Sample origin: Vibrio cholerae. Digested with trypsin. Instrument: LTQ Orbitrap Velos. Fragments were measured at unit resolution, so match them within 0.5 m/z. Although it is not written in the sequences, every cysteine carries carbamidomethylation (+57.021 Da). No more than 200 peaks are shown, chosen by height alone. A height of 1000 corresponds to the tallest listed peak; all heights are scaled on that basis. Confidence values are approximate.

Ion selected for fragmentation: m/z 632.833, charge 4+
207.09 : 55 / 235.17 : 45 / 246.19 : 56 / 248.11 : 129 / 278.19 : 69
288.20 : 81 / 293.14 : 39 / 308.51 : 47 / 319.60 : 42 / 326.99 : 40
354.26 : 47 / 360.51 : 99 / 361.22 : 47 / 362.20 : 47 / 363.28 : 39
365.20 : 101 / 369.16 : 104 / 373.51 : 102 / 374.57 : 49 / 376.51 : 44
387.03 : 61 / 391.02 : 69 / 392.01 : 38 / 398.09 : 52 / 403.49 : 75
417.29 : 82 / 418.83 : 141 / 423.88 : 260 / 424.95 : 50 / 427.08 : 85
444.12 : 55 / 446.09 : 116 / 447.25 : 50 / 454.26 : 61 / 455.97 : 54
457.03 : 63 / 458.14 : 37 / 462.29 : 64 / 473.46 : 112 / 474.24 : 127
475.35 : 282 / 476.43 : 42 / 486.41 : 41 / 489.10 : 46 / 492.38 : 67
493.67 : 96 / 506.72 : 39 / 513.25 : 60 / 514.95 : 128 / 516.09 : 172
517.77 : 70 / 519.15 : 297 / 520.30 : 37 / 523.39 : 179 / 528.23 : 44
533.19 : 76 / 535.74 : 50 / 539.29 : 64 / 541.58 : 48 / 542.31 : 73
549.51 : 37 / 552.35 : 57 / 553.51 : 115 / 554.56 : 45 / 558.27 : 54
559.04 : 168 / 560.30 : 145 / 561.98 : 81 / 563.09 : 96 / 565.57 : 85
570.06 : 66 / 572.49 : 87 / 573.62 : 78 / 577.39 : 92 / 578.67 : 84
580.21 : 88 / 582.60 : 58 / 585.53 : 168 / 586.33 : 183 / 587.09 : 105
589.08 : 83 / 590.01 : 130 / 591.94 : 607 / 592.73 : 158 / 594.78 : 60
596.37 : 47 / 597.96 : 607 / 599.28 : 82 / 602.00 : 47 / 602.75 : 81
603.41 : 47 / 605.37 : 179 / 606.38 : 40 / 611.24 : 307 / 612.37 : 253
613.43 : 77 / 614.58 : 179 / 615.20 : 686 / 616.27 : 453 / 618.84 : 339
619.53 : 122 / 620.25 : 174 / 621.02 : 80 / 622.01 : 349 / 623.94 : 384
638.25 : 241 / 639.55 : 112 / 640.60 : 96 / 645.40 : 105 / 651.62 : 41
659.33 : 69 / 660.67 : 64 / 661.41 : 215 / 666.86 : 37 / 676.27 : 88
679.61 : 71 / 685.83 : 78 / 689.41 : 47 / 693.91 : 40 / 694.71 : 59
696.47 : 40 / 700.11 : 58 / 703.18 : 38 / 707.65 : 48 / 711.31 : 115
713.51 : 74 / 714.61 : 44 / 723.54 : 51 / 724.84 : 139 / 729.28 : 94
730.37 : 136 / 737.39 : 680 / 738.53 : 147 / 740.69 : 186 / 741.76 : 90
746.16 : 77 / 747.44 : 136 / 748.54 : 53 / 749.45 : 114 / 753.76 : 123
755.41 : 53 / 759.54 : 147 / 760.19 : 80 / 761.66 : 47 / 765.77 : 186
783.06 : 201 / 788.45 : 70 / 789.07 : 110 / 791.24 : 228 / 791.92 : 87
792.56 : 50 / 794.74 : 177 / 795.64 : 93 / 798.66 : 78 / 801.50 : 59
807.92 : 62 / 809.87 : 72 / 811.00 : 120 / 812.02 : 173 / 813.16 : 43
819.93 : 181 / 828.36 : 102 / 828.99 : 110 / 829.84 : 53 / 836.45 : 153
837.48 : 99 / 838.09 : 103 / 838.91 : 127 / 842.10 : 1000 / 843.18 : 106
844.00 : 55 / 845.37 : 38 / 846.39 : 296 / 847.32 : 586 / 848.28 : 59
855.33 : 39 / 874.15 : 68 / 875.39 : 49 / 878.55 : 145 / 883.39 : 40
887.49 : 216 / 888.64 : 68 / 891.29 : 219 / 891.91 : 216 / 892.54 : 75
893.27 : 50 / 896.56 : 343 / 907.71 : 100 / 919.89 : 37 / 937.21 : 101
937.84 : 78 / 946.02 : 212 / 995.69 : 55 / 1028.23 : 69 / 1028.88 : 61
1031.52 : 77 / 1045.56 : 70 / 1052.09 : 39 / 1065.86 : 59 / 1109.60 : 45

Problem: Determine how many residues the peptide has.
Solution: 24 residues long.

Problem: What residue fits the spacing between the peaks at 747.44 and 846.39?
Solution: Observed difference: 98.95. Matching residue: valine (V). Residue mass: 99.07.

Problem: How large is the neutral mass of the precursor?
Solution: Result 2527.303 Da; calc: (m/z − 1.00728) × 4.

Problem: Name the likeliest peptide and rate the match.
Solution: SFGVAATLVTTEEVSEAVVYNLTK (confidence 99%)

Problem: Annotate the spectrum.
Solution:
* 248.11 = y2
* 361.22 = y3
* 475.35 = y4
* 476.43 = y4 13C
* 533.19 = b6
* 638.25 = y5
* 676.27 = y12(2+)
* 737.39 = y6
* 738.53 = y6 13C
* 747.44 = b8
* 748.54 = b8 13C
* 836.45 = y7
* 837.48 = y7 13C
* 842.10 = y15(2+)
* 846.39 = b9
* 847.32 = b17(2+)
* 896.56 = b18(2+)
* 946.02 = b19(2+)

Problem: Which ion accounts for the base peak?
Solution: At m/z 842.10: y15(2+), corresponding to the last 15 residues (TTEEVSEAVVYNLTK), charge 2+.

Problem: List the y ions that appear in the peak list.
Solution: y2, y3, y4, y5, y6, y7, y12 and y15.